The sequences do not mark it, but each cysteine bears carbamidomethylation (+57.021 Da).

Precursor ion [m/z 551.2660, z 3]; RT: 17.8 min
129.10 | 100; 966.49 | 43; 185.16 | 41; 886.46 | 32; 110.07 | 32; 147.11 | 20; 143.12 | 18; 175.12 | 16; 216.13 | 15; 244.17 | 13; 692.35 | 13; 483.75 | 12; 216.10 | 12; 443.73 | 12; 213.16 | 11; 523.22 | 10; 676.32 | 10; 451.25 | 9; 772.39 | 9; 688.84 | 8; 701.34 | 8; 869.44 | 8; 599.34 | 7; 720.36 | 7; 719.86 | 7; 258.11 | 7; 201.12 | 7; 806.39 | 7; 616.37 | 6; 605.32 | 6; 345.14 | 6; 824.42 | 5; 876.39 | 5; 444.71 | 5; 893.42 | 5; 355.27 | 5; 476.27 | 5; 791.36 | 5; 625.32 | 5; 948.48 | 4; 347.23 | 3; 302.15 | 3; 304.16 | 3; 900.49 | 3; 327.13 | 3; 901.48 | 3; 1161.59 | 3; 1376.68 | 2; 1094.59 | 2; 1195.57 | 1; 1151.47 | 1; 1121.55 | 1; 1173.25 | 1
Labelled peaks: 147.11 y1 +K; 347.23 y3 +TV; 476.27 y4 +E; 605.32 y5 +E; 692.35 y6 +S; 806.39 y7 +N; 893.42 y8 +S; 355.27 b3 +KII; 599.34 b5 +ED; 129.10 y1-H2O; 876.39 y8-NH3
Top hit: KIIEDCSNSEETVK (85%) / KIIEDCSNSEDTIK (5%)
Mass error: -0.5 ppm | Explained intensity: 30% | Species: Homo sapiens

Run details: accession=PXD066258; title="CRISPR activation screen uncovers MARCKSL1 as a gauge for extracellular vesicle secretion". The sample under study is from Homo sapiens. Digestion protease: trypsin. The data were collected using HCD fragmentation.